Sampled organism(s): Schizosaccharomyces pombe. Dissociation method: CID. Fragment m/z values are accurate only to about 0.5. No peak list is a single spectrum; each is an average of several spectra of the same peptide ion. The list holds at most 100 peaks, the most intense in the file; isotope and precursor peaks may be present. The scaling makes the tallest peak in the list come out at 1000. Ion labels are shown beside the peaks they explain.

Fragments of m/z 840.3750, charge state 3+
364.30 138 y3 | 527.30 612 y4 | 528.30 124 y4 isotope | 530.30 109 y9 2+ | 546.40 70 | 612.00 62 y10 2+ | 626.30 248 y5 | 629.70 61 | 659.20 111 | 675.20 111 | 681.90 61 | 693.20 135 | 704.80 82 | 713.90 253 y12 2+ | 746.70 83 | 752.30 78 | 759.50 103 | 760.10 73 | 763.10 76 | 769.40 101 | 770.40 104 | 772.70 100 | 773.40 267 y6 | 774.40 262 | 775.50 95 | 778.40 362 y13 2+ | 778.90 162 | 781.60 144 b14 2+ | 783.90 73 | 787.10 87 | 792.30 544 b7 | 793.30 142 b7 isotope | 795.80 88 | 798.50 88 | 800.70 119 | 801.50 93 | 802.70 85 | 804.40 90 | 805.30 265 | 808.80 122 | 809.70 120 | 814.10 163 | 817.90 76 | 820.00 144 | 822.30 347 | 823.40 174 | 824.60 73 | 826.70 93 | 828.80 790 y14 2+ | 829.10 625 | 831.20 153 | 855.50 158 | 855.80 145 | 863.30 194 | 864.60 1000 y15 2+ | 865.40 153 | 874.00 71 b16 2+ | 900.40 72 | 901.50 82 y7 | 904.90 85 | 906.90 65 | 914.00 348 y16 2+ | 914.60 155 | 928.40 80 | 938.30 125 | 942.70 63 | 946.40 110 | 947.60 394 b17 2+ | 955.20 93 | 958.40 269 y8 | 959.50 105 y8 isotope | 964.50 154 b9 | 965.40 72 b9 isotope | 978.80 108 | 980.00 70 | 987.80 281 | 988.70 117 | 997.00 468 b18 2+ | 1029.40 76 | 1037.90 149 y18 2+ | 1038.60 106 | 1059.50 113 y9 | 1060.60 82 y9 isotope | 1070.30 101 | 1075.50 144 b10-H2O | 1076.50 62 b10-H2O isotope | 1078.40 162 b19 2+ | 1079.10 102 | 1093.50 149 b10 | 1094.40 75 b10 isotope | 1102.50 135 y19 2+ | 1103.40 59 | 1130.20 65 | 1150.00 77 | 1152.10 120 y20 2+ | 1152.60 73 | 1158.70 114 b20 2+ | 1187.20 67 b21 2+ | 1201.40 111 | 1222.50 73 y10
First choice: TDVETFVATEGM(ox)YTGQFVYC(cam)GK
P(correct): 99%
Mods: oxidation on M12 and carbamidomethylation on C20 | Molecular formula: C111H163N25O38S2 | Calculated mass: 2518.1032 Da | Bond coverage: 18 of 21